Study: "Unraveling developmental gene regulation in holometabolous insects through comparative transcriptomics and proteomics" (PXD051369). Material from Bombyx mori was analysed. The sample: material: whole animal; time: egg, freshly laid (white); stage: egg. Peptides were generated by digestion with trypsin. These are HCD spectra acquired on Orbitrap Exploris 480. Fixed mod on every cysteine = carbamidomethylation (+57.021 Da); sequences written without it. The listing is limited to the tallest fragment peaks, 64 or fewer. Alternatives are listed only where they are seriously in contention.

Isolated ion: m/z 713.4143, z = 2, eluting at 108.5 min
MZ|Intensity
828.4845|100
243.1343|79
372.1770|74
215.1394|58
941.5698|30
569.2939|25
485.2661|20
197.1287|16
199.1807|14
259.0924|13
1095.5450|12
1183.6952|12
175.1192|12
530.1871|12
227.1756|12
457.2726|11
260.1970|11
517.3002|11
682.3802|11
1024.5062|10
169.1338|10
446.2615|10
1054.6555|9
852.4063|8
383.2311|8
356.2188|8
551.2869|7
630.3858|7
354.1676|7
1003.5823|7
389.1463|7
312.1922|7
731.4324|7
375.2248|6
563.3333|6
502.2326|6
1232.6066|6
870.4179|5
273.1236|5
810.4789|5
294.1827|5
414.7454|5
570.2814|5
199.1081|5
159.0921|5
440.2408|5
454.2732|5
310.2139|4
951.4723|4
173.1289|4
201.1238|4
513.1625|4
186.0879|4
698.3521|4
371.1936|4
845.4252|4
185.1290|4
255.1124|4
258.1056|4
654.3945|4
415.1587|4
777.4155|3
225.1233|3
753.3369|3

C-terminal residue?
That is lysine (K).

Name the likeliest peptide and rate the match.
LEEILPTLAADLK (confidence 99%)

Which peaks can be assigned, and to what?
185.1290: LA internal, 199.1081: PT internal, 199.1807: IL-CO internal, 215.1394: a2, 225.1233: b2-H2O, 227.1756: IL internal, 243.1343: b2, 259.0924: EE internal, 260.1970: y2, 294.1827: LPT-H2O internal, 312.1922: LPT internal, 354.1676: b3-H2O, 356.2188: EIL internal, 371.1936: LAAD internal, 372.1770: b3, 375.2248: y3, 383.2311: PTLA internal, 414.7454: y8^2, 446.2615: y4, 485.2661: b4, 517.3002: y5, 569.2939: PTLAAD internal, 630.3858: y6, 731.4324: y7, 810.4789: y8-H2O, 828.4845: y8, 941.5698: y9, 1054.6555: y10, 1183.6952: y11

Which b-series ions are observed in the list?
b2, b3 and b4.

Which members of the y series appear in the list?
y2, y3, y4, y5, y6, y7, y8, y9, y10 and y11.

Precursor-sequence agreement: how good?
Error +1.0 ppm vs. calculated m/z 713.4136.

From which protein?
Vitellogenin (VG, Q27309), residues 611 to 623 (shared; other genes: 1).